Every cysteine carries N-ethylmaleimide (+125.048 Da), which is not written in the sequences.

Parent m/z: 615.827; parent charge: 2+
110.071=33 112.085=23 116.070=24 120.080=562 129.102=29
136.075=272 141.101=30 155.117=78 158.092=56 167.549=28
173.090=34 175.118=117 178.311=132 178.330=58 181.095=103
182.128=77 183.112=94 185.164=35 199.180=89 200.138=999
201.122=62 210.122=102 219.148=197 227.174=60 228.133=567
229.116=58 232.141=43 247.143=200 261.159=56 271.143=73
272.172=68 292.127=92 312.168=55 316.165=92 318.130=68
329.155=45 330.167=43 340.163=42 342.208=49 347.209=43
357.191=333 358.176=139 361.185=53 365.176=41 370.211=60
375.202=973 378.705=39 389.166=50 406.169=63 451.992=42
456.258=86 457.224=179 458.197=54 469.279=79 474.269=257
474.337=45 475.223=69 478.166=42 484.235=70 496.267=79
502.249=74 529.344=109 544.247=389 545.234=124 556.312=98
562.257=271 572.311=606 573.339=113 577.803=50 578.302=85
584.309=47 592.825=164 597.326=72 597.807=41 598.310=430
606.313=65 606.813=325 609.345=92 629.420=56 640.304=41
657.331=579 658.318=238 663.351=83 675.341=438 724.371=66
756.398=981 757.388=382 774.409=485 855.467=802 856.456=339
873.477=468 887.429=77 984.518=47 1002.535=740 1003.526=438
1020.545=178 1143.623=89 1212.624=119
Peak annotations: none
Best match: unassigned
Neutral mass: 1229.639 Da

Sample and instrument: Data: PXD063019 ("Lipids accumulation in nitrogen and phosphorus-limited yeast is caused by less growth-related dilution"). The study's record names Yarrowia lipolytica and Rhodotorula toruloides. The sample: strain: IFO0880; material: cells; method: label-free data-dependent acquisition, Orbitrap Fusion Lumos. Peptides were produced with trypsin as the protease. The fragments were produced by HCD.